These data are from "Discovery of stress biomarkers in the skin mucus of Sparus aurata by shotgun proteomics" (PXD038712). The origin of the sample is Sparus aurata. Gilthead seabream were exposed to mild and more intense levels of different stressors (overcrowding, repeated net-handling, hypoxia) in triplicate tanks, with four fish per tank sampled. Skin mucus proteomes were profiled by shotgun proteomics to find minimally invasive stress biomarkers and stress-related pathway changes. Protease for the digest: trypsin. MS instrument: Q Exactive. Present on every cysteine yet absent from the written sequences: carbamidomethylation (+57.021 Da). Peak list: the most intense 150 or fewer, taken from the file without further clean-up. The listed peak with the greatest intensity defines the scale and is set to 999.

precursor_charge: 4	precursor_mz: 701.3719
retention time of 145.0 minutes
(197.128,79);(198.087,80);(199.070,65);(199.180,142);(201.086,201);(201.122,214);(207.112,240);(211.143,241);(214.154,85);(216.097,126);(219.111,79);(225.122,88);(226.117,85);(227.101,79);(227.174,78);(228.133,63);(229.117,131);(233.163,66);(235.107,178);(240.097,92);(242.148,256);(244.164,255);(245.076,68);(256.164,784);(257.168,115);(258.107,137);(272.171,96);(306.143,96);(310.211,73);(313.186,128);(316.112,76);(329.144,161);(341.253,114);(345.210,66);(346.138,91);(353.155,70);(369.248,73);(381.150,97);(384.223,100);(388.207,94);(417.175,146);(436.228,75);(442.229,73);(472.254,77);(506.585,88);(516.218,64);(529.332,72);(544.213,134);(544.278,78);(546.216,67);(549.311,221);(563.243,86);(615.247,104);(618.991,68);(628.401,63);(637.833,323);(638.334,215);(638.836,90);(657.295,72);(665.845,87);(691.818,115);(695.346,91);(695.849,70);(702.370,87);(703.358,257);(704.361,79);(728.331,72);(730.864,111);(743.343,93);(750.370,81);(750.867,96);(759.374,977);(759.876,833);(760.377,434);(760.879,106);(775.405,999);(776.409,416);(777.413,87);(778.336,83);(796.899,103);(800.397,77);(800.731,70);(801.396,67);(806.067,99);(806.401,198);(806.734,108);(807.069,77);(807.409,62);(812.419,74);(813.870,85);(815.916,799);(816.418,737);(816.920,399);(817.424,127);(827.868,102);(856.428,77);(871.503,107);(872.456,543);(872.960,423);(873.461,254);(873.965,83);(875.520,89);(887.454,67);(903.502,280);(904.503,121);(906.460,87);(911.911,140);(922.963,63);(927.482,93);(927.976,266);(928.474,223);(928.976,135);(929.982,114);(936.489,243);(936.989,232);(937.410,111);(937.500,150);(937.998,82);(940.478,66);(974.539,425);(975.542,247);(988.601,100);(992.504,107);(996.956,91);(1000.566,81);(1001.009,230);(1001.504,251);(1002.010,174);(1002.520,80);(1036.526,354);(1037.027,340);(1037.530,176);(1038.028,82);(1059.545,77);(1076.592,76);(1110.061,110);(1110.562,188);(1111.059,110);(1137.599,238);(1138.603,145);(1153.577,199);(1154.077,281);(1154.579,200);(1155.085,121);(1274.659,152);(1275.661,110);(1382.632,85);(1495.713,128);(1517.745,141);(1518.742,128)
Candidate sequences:
1. IAALQSFAEQLIGADHYAKPEIFNR (very strong)
Modified residues: none
Formula: C128H196N34O37
Monoisotopic mass: 2801.4501 Da
Precursor error: +3.0 ppm
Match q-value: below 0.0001
From protein: Spectrin alpha chain, non-erythrocytic 1 (SPTAN1, A0A671Y1K4)
Species: Sparus aurata
Peaks accounted for: y6 = 775.405; y13^2+ = 759.374; y13^2+ isotope = 759.876; y14^2+ = 815.916; b3 = 256.164; y14^2+ isotope = 816.418; y15^2+ = 872.456; y13^2+ 2nd isotope = 760.377; y8 = 974.539; y15^2+ isotope = 872.960; y6 isotope = 776.409; y14^2+ 2nd isotope = 816.920; y18^2+ = 1036.526; y18^2+ isotope = 1037.027; y10^2+ = 637.833; y20^2+ isotope = 1154.077; y7 = 903.502; y16-17^2+ = 927.976; LQ internal = 242.148; y15^2+ 2nd isotope = 873.461; y17^2+ isotope = 1001.504; y8 isotope = 975.542; y16^2+ = 936.489; SF-28 internal = 207.112; y9 = 1137.599; y16^2+ isotope = 936.989; y17^2+ = 1001.009; y16-17^2+ isotope = 928.474; y4 = 549.311; y10^2+ isotope = 638.334; AE internal = 201.086; y20^2+ 2nd isotope = 1154.579; y20^2+ = 1153.577; y19^2+ isotope = 1110.562; SF internal = 235.107; y18^2+ 2nd isotope = 1037.530; y17^2+ 2nd isotope = 1002.010; AEQ internal = 329.144; y10 = 1274.659; y9 isotope = 1138.603; LI-28 internal = 199.180; y13 = 1517.745; EQ internal = 258.107; y16-17^2+ 2nd isotope = 928.976; y13 isotope = 1518.742; ALQ internal = 313.186; y14^2+ 3rd isotope = 817.424; QS internal = 216.097; y20^2+ 3rd isotope = 1155.085; y7 isotope = 904.503; b3 isotope = 257.168; a4 = 341.253; y12^2+ = 730.864; y10 isotope = 1275.661; y19^2+ = 1110.061; y19^2+ 2nd isotope = 1111.059; y13^2+ 3rd isotope = 760.879; AALQ internal = 384.223; GADH internal = 381.150; SFA internal = 306.143; y13-17^2+ = 750.867; y6^2+ = 388.207; y16-18^2+ = 927.482; EQ-18 internal = 240.097; y11^2+ = 695.346; y10^2+ 2nd isotope = 638.836; y13^3+ = 506.585; y6 2nd isotope = 777.413; LQ-28 internal = 214.154; y15^2+ 3rd isotope = 873.965; y18^2+ 3rd isotope = 1038.028; y13-18^2+ = 750.370; QS-18 internal = 198.087; y17^2+ 3rd isotope = 1002.520; PE internal = 227.101; FA internal = 219.111; LI internal = 227.174; y14^3+ = 544.278; b10 = 1059.545; y3 = 436.228; AEQL internal = 442.229; b4 = 369.248; y11^2+ isotope = 695.849